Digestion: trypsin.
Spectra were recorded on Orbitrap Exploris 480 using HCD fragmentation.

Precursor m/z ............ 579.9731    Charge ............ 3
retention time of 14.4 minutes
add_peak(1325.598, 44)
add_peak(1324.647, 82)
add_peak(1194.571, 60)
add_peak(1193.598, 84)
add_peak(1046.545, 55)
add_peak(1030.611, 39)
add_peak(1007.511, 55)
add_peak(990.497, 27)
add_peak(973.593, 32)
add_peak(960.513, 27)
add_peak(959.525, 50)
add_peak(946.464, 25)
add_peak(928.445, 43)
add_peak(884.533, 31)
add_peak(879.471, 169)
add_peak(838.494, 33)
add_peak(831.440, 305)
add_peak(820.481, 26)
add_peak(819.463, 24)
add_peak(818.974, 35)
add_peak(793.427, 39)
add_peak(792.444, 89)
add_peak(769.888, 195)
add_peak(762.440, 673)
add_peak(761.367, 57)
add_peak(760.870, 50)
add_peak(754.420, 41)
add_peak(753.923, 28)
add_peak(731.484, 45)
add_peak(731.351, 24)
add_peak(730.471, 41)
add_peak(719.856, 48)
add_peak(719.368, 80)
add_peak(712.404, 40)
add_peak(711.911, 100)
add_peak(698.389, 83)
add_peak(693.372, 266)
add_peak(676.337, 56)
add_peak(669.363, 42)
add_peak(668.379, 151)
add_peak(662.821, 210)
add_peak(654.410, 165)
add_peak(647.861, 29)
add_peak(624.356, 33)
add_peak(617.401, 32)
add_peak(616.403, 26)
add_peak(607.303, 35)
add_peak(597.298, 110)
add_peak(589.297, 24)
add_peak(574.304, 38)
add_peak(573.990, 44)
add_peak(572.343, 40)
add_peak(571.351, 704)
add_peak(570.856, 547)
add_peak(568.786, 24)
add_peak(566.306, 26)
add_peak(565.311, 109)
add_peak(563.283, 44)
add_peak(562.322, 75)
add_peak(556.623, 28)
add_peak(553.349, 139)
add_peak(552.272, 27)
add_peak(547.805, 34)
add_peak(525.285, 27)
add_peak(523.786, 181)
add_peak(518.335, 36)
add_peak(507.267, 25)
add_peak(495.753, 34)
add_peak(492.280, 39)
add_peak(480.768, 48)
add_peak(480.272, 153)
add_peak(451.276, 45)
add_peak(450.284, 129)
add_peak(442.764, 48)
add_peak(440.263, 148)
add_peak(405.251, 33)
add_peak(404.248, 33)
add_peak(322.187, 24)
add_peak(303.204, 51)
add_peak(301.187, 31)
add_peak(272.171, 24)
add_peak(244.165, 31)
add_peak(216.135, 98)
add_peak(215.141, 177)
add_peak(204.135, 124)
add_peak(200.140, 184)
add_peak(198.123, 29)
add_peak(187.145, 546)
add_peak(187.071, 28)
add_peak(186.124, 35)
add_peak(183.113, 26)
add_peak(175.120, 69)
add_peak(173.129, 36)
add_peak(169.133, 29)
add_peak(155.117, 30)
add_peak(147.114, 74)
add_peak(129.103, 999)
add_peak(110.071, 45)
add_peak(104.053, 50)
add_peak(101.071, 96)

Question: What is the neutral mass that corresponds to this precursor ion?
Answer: In daltons, 1736.897, from (m/z − 1.00728) × 3.

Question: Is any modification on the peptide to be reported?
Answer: No, none.

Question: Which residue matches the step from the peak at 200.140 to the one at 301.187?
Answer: The residue matching the gap of 101.047 is threonine (T), residue mass 101.048.

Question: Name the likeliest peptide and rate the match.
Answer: AKTIMGEQSVQDFRK
Reliability: 99%

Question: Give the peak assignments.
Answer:
- 147.11: y1
- 450.28: y3
- 565.31: y4
- 693.37: y5
- 792.44: y6
- 879.47: y7
- 1007.51: y8
- 568.79: y9(2+)
- 1193.60: y10
- 597.30: y10(2+)
- 1324.65: y11
- 662.82: y11(2+)
- 719.37: y12(2+)
- 769.89: y13(2+)
- 200.14: b2
- 301.19: b3
- 946.46: b9
- 129.10: y1-H2O
- 676.34: y5-NH3
- 990.50: y8-NH3
- 495.75: y8-NH3(2+)
- 760.87: y13-H2O(2+)
- 761.37: y13-NH3(2+)
- 183.11: b2-NH3
- 928.45: b9-H2O
- 574.30: precursor-NH3(3+)
- 101.07: immonium Q
- 104.05: immonium M
Probable co-eluting peptide: ISKYDLPAPR [z=2] - y1 175.12, y2 272.17, y4 440.26, b4 492.28, y5 553.35, y6 668.38, y7 831.44